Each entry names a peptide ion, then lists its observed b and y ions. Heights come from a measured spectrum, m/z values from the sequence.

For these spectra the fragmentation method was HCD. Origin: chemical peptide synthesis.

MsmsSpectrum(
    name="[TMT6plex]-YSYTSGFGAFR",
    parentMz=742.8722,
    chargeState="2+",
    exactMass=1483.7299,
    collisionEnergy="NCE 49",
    ions=[(175.1190,100,"y1"),(322.1874,9,"y2"),(393.2336,44,"b1"),(450.2459,15,"y4"),(480.2656,57,"b2"),(643.3289,31,"b3"),(654.3358,9,"y6"),(741.3679,6,"y7"),(744.3766,16,"b4"),(831.4086,12,"b5"),(888.4301,33,"b6"),(1092.5109,7,"y10")]
)

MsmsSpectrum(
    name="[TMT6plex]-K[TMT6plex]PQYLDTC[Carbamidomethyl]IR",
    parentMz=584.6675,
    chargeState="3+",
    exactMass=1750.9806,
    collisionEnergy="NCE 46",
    ions=[(175.1190,80,"y1"),(288.2030,16,"y2"),(294.2177,21,"b1^2+"),(342.7441,3,"b2^2+"),(406.7733,45,"b3^2+"),(448.2337,13,"y3"),(488.3050,27,"b4^2+"),(544.8470,8,"b5^2+"),(549.2814,100,"y4"),(587.4281,22,"b1"),(602.3605,43,"b6^2+"),(652.8843,1,"b7^2+"),(664.3083,16,"y5"),(777.3923,12,"y6"),(812.5394,4,"b3"),(940.4557,11,"y7"),(1068.5143,4,"y8"),(1165.5670,23,"y9")]
)

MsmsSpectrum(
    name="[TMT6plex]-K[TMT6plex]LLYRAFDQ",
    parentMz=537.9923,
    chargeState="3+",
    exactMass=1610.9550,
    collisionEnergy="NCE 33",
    ions=[(147.0764,71,"y1"),(262.1034,57,"y2"),(294.2177,100,"b1^2+"),(350.7597,71,"b2^2+"),(407.3018,100,"b3^2+"),(675.9368,14,"b7^2+"),(733.4502,57,"b8^2+"),(799.3734,43,"y6"),(912.4574,29,"y7"),(1025.5415,29,"y8")]
)

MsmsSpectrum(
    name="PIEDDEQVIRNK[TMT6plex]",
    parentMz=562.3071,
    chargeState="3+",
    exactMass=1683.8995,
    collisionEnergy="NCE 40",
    ions=[(211.1441,26,"b2"),(323.7135,4,"y3^2+"),(376.2757,57,"y1"),(380.2556,8,"y4^2+"),(429.7898,9,"y5^2+"),(490.3187,27,"y2"),(493.8191,20,"y6^2+"),(558.3403,66,"y7^2+"),(615.8538,54,"y8^2+"),(646.4198,4,"y3"),(673.3673,39,"y9^2+"),(737.8886,100,"y10^2+"),(759.5038,6,"y4"),(794.4306,50,"y11^2+")]
)

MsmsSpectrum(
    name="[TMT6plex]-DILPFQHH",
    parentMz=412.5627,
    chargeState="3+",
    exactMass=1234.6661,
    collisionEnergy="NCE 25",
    ions=[(156.0768,10,"y1"),(293.1357,8,"y2"),(333.1613,39,"y5^2+"),(345.1971,13,"b1"),(421.1942,5,"y3"),(458.2812,100,"b2"),(568.2626,15,"y4"),(571.3653,46,"b3"),(665.3154,49,"y5")]
)

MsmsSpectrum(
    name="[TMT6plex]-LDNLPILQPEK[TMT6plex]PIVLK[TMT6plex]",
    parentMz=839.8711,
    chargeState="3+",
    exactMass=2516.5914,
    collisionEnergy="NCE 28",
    ions=[(458.2812,40,"b2"),(578.4151,40,"y6^2+"),(685.4082,40,"b4"),(691.4628,100,"y8^2+"),(798.5651,60,"y5"),(860.5241,100,"b11^2+"),(917.1025,60,"y12^2+"),(1030.6660,40,"y14^2+"),(1136.6876,20,"b8")]
)

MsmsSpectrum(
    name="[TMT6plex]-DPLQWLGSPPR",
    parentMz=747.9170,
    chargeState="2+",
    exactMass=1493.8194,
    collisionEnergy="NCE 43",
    ions=[(175.1190,18,"y1"),(272.1717,8,"y2"),(345.1971,100,"b1"),(369.2245,30,"y3"),(442.2499,12,"b2"),(456.2565,6,"y4"),(513.2780,14,"y5"),(555.3340,18,"b3"),(626.3621,11,"y6"),(683.3926,43,"b4"),(812.4413,10,"y7"),(869.4719,12,"b5"),(940.4999,6,"y8"),(982.5559,4,"b6"),(1039.5774,4,"b7"),(1053.5840,3,"y9"),(1126.6094,2,"b8"),(1150.6367,56,"y10")]
)

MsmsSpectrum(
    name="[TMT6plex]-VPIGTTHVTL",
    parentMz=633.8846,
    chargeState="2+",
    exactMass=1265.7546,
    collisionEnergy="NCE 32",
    ions=[(233.1496,3,"y2"),(329.2386,18,"b1"),(468.2792,100,"b7^2+"),(469.2769,5,"y4"),(517.8134,41,"b8^2+"),(539.3754,2,"b3"),(568.3373,26,"b9^2+"),(596.3969,2,"b4"),(697.4446,6,"b5"),(798.4922,36,"b6"),(935.5512,4,"b7"),(938.5306,4,"y9")]
)

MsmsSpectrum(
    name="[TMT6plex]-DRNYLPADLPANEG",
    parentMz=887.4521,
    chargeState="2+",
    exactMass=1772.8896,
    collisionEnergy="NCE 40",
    ions=[(205.0819,2,"y2"),(319.1248,5,"y3"),(345.1971,5,"b1"),(390.1619,1,"y4"),(487.2147,9,"y5"),(501.2982,5,"b2"),(530.2928,7,"b7^2+"),(587.8063,100,"b8^2+"),(615.3412,4,"b3"),(644.3484,8,"b9^2+"),(692.8748,3,"b10^2+"),(778.4045,7,"b4"),(891.4886,9,"b5"),(1059.5785,3,"b7"),(1174.6053,48,"b8"),(1287.6895,3,"b9")]
)

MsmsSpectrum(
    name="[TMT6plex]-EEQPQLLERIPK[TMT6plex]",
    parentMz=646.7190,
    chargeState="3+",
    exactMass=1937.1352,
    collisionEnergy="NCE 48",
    ions=[(237.1679,3,"y2^2+"),(359.2128,46,"b1"),(371.7605,5,"y4^2+"),(376.2757,36,"y1"),(436.2818,1,"y5^2+"),(473.3285,100,"y2"),(488.2554,67,"b2"),(492.8238,2,"y6^2+"),(586.4125,8,"y3"),(616.3140,97,"b3"),(661.9215,3,"y9^2+"),(676.8722,1,"b9^2+"),(713.3668,6,"b4"),(790.4721,2,"y11^2+"),(841.4253,23,"b5"),(954.5094,7,"b6"),(984.6403,2,"y6"),(1067.5934,1,"b7"),(1196.6360,3,"b8"),(1322.8357,4,"y9")]
)

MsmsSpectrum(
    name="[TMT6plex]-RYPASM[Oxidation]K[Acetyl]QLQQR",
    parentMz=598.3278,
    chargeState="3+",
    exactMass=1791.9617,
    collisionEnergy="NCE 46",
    ions=[(175.1190,100,"y1"),(193.6393,65,"b1^2+"),(275.1710,10,"b2^2+"),(303.1775,32,"y2"),(323.6974,13,"b3^2+"),(359.2159,17,"b4^2+"),(386.2713,30,"b1"),(402.7319,18,"b5^2+"),(431.2361,47,"y3"),(476.2496,4,"b6^2+"),(544.3202,66,"y4"),(549.3347,8,"b2"),(561.3024,9,"b7^2+"),(625.3317,6,"b8^2+"),(672.3787,59,"y5"),(717.4245,5,"b4"),(804.4565,9,"b5"),(842.4843,30,"y6")]
)

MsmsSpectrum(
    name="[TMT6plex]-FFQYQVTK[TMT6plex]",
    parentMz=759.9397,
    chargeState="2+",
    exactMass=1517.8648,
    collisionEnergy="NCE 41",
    ions=[(376.2757,47,"y1"),(377.2386,100,"b1"),(477.3234,59,"y2"),(524.3070,63,"b2"),(576.3918,35,"y3"),(652.3656,79,"b3"),(704.4504,18,"y4"),(815.4290,33,"b4"),(867.5137,18,"y5"),(943.4875,38,"b5"),(995.5723,5,"y6"),(1042.5559,9,"b6"),(1142.6407,6,"y7"),(1143.6036,4,"b7")]
)